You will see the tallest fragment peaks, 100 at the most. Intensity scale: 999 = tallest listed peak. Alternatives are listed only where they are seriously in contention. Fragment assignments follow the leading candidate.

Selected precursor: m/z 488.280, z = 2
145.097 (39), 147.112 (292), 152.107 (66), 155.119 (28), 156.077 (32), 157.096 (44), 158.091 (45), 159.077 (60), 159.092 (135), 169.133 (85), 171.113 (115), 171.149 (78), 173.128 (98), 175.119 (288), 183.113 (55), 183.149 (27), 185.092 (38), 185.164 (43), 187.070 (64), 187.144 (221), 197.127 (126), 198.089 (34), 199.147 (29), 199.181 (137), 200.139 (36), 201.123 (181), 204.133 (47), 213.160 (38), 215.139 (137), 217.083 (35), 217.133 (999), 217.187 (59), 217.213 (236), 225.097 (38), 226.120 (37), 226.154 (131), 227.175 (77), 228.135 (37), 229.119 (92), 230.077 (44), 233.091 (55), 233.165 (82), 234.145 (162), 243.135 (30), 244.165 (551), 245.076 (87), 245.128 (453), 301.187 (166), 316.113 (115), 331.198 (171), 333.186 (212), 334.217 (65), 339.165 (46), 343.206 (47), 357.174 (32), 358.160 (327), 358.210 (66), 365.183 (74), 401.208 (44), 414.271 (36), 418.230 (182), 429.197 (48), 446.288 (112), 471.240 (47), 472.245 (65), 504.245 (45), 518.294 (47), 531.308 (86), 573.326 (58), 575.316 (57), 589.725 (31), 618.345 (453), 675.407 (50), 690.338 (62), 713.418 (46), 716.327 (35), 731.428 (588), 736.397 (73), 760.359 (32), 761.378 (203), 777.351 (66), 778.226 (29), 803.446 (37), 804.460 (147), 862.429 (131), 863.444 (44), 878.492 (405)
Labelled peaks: 147.112 y1 +K, 244.165 y2 +P, 331.198 y3 +S, 418.230 y4 +S, 531.308 y5 +I, 618.345 y6 +S, 731.428 y7 +L, 878.492 y8 +F, 245.128 b2 +PF, 358.210 b3 +L, 226.154 y2-H2O, 401.208 y4-NH3, 713.418 y7-H2O, 217.133 a2, 157.096 internal SP-CO, 173.128 internal LS-CO, 183.113 internal LS-H2O, 185.092 internal SP, 201.123 internal LS
Matches:
  PFLSISSPK (99%)
Elemental formula: C46H74N10O13 | Calculated mass: 974.5437 Da | Cleavages seen: 8 of 8 | Protein match: Neuroblast differentiation-associated protein AHNAK (AHNAK, Q09666) | Measured neutral mass: 974.545 Da | Order not shown by the fragments: none

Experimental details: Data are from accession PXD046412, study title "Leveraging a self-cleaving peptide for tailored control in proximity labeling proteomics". Organism: Homo sapiens. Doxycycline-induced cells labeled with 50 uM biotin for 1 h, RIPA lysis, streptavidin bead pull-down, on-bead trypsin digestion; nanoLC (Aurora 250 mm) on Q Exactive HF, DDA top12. Sample details: material: cells; extract: streptavidin pull-down of biotinylated proteins. The digestion used trypsin. Spectrometer: Q Exactive HF. Processing: isotope clusters collapsed and converted to charge 1; other peaks left as measured.